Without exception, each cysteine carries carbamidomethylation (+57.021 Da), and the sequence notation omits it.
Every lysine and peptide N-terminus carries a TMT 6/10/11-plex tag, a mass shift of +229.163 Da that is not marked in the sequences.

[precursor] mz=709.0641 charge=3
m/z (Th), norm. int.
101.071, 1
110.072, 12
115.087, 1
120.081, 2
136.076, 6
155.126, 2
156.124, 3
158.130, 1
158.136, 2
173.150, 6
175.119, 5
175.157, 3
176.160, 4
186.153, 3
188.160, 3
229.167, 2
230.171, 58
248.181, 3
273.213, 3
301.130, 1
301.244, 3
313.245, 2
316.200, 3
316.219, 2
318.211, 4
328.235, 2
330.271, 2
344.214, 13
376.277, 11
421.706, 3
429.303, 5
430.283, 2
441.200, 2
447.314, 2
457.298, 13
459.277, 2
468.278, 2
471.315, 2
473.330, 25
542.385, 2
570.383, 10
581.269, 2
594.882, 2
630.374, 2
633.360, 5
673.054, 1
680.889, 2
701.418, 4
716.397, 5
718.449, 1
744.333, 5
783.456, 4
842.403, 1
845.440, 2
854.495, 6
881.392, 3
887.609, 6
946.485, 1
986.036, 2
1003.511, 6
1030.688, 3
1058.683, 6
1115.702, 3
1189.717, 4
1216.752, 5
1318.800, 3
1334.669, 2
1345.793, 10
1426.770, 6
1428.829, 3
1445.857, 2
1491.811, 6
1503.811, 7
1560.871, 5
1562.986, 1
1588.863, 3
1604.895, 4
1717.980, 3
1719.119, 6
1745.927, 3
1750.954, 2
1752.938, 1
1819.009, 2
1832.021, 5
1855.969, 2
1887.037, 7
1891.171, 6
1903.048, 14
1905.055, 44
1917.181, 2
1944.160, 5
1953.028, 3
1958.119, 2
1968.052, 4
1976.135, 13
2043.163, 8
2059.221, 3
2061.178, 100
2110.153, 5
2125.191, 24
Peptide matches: {"NLIMKGTEM[Oxidation]CPK": "very strong, 99%"}
Modifications: oxidation on M9; Formula: C83[13C]12H164N19[15N]3O25S3; Calculated monoisotopic mass: 2124.1714 Da; Share of listed intensity explained: 37%; Bonds covered: 11 of 11; Protein match: Pre-mRNA-processing factor 6 (PRPF6, O94906); Measured neutral mass: 2124.170 Da
Peak assignments:
230.171: tag ion
316.219: a1
344.214: b1
376.277: y1
429.303: a2
457.298: b2
473.330: y2
542.385: a3
570.383: b3
633.360: y3
701.418: b4
716.397: y4-64
845.440: y5-64
946.485: y6-64
1003.511: y7-64
1030.688: a5
1058.683: b5
1115.702: b6
1216.752: b7
1345.793: b8
1428.829: b9-64
1491.811: y9-64
1588.863: b10-64
1604.895: y10-64
1717.980: y11-64
2125.191: parent

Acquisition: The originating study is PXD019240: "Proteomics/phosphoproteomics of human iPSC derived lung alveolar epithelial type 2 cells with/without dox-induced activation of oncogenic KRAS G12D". Material from Homo sapiens was analysed. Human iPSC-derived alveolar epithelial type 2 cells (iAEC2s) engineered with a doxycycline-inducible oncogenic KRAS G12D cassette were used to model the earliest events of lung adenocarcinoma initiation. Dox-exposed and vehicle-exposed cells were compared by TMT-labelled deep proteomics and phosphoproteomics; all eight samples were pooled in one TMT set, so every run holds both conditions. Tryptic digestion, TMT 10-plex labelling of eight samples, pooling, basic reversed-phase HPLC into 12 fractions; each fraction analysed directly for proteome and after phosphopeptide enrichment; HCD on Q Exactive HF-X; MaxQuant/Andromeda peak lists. Sample details: strain: iPSC line with NKX2-1 GFP and SFTPC tdTomato reporters; material: iPSC-derived alveolar epithelial type 2 cells; genotype: doxycycline-inducible KRAS G12D in AAVS1; extract: whole proteome; tmt mix: doxycycline vs vehicle. Protein digestion was performed with trypsin. Data were collected on Q Exactive HF-X. Charge deconvolution was applied to those fragments whose charge was readable.